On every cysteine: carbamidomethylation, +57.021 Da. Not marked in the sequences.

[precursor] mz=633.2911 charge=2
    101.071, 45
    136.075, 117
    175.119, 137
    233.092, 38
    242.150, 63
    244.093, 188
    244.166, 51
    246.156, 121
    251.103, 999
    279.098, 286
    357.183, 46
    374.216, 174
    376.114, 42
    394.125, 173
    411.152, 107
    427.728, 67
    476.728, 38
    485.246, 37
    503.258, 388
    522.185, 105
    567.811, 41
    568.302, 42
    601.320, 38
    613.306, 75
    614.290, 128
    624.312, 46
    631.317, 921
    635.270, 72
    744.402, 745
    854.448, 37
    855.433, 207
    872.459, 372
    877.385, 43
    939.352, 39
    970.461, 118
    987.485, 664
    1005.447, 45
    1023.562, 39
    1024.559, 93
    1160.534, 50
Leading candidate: DYDQLQEQAR
Probability correct: 99%
Runners-up: nothing close
Calculated mass: 1264.5684 Da
Precursor mass error: -0.6 ppm
Share of listed intensity explained: 89%
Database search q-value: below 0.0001
Source protein: Uncharacterized protein (TGME49_230340, S8GB40)
Location: 598-607
Taxon: Toxoplasma gondii
Residues whose order the peaks leave open: D1-Y2
Matched peaks: 101.071: Q immonium | 136.075: Y immonium | 175.119: y1 | 242.150: int QL | 244.093: int DQ | 246.156: y2 | 251.103: a2 | 279.098: b2 | 374.216: y3 | 376.114: b3-H2O | 394.125: b3 | 427.728: y7-H2O²⁺ | 485.246: y4-H2O | 503.258: y4 | 522.185: b4 | 613.306: y5-H2O | 614.290: y5-NH3 | 631.317: y5 | 635.270: b5 | 744.402: y6 | 854.448: y7-H2O | 855.433: y7-NH3 | 872.459: y7 | 970.461: y8-NH3 | 987.485: y8

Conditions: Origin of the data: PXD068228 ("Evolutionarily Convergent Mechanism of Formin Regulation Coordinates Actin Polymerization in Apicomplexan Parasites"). Origin (species): Toxoplasma gondii ME49. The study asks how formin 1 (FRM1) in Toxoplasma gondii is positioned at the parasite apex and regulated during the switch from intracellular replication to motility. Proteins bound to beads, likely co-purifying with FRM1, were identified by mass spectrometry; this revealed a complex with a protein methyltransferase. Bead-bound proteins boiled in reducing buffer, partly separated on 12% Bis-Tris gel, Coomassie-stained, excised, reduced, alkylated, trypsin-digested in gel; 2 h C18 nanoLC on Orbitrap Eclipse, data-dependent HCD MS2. Experimental condition: strain: ME49; extract: in-gel tryptic digest. Protein cleavage by trypsin. Instrument of acquisition: Orbitrap Eclipse.